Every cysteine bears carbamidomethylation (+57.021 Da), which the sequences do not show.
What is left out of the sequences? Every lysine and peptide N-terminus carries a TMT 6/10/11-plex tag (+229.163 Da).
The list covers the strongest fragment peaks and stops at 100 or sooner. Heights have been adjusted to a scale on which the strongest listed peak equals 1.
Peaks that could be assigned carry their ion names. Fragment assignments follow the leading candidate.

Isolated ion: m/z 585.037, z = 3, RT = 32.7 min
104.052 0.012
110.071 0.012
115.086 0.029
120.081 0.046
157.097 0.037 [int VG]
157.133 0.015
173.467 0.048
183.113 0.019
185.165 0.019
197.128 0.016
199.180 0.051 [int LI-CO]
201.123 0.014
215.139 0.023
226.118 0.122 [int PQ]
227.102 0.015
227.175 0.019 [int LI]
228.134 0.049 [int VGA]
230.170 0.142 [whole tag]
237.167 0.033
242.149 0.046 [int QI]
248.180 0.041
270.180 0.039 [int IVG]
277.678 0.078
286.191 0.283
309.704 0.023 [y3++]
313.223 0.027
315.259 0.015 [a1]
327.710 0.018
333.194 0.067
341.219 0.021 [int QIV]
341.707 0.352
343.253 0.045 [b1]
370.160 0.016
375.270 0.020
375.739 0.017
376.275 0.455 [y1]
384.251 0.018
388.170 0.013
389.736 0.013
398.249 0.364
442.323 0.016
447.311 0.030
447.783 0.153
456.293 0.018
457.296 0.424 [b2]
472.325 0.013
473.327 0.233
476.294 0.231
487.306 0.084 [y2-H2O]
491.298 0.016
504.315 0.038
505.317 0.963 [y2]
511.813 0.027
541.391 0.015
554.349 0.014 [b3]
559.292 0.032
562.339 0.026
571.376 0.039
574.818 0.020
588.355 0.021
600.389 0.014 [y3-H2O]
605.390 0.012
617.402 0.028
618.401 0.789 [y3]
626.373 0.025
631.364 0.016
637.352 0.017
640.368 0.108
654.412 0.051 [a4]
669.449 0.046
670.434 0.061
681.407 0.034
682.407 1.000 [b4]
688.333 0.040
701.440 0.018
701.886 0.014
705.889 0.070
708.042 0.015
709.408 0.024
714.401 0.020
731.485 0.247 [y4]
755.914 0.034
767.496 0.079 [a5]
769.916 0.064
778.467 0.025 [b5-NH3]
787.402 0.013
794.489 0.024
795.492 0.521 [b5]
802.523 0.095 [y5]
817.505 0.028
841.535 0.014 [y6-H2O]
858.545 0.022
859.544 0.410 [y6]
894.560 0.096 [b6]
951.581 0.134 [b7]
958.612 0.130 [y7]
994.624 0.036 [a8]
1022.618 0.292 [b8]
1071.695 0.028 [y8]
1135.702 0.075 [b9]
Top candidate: INPQIVGALIEK
How sure: 99%
Close rivals: -
PTMs: only the fixed ones
Molecular formula: C75[13C]8H143N17[15N]2O21
Monoisotopic mass: 1752.0915 Da
Protein: Putative TATA binding protein interacting protein (CTHT_0027780, G0S784)
Organism: Chaetomium thermophilum

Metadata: Biological source: Thermochaetoides thermophila. Conditions of this sample: strain: CGMCC 3.17990; material: mycelium; medium: CCM medium; time: 3 days growth; temperature: 30, 50 and 55 °C mixed in one TMT set; fraction: 2. The protease here was trypsin. Instrument: Q Exactive Plus, HCD.